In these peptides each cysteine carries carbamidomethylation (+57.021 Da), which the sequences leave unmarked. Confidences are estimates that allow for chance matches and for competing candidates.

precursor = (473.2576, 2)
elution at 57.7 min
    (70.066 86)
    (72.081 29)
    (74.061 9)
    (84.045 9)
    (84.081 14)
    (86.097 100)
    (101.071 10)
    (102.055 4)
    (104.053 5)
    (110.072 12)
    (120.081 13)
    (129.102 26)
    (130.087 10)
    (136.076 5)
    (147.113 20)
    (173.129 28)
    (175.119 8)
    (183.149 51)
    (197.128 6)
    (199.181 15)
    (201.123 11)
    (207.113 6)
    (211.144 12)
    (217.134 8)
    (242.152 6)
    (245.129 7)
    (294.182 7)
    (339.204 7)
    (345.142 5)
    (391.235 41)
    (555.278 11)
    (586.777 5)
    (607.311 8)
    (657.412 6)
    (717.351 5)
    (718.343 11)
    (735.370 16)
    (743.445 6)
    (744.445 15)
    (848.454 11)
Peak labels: 147.11 = y1, 294.18 = y2, 391.24 = y3, 201.12 = b2, 555.28 = b6, 129.10 = y1-H2O, 130.09 = y1-NH3, 173.13 = a2, 183.15 = internal-LP-CO, 211.14 = internal-LP, 217.13 = internal-PF-CO, 245.13 = internal-PF, 70.07 = imm P, 84.08 = imm K-NH3, 86.10 = imm L/I, 120.08 = imm F
Interpretation: SLPAADPFK
Probability correct: 95%
Could also be: -
Bonds covered: 4 of 8; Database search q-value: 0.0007; Species: Homo sapiens; Residues whose order the peaks leave open: S1-L2, P3-D6

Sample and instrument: Taxonomy: Homo sapiens. Recorded for this sample: material: anti-Flag immunoprecipitate from whole-cell lysate; extract: Flag affinity pull-down, SDS-PAGE gel bands. Digestion protease: trypsin. These are HCD spectra acquired on Q Exactive HF.